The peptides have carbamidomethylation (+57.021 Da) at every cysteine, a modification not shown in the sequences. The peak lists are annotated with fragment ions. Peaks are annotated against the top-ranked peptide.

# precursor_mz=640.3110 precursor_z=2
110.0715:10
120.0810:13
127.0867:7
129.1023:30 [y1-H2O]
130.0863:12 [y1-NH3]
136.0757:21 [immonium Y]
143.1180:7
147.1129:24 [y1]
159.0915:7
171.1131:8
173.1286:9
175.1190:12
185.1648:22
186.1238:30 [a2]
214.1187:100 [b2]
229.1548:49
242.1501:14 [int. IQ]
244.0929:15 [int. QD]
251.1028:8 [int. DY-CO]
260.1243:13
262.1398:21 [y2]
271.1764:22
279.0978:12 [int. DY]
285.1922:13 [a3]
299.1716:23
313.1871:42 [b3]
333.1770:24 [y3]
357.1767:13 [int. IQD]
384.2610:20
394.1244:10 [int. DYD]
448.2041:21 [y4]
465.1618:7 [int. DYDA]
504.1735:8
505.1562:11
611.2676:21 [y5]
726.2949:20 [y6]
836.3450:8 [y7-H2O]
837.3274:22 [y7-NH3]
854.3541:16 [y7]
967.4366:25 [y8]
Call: [Carbamyl]-GLVIQDYDADK
Reliability: firm
PTMs: carbamylation on the N-terminus
Formula: C55H86N14O21
Calculated monoisotopic mass: 1278.6092 Da
Error: -1.4 ppm
Explained intensity: 69%
Bonds covered: 9 of 10
Protein match: Copine-3 (CPNE3, O75131)
Location: 330-340
Observed mass: 1278.607 Da
Residues whose order the peaks leave open: G1-L2

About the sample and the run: Species sampled: Homo sapiens. The sample: clinical group: histologically normal; time: adult; material: monocytes; extract: basic reversed-phase peptide fractionation; method: basic reversed-phase fractionation, LTQ Orbitrap Velos; fraction: 21. Note that fragmentation was by HCD.